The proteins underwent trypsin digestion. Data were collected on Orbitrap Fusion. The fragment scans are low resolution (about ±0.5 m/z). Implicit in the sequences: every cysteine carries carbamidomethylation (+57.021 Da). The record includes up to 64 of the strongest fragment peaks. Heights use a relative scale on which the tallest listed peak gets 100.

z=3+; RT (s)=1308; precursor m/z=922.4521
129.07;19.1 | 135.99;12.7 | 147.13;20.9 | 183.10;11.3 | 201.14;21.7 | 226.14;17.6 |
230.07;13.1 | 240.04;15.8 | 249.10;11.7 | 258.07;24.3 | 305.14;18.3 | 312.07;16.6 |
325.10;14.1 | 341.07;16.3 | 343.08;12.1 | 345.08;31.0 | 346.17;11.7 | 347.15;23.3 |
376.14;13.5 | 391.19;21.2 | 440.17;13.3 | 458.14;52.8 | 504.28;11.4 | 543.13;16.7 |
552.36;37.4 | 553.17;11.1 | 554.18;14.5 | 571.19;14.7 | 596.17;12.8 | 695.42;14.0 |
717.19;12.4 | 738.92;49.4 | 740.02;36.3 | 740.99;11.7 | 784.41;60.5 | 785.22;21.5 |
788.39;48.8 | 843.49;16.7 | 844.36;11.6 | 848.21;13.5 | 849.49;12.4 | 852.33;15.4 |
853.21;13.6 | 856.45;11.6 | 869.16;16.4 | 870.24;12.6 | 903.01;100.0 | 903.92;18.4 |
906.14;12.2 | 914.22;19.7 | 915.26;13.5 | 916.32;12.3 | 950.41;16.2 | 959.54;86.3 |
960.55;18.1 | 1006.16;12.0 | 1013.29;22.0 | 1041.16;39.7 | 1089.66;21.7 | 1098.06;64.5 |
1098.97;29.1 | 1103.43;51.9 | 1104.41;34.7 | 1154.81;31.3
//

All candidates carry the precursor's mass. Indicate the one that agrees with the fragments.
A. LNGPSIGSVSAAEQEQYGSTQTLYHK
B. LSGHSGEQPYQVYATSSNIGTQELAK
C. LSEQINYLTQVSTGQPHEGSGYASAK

Option C, LSEQINYLTQVSTGQPHEGSGYASAK. b and y ion matches: 2 for A, 6 for B and 23 for C.

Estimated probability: 99%
Ion assignments: 129.07 is y1-H2O, 135.99 is imm Y, 147.13 is y1, 183.10 is b2-H2O, 201.14 is b2, 305.14 is y3, 312.07 is b3-H2O, 376.14 is y4, 440.17 is b4-H2O, 458.14 is b4, 552.36 is y11++, 554.18 is b5-NH3, 571.19 is b5, 596.17 is y6, 695.42 is y14++, 738.92 is y15++, 788.39 is y16++, 848.21 is b7, 852.33 is y17++ or y9-NH3, 869.16 is y9, 903.01 is y18++, 959.54 is y19++, 1013.29 is b18++, 1041.16 is y20++, 1098.06 is y21++, 1103.43 is y11, 1104.41 is y11 isotope, 1154.81 is y22++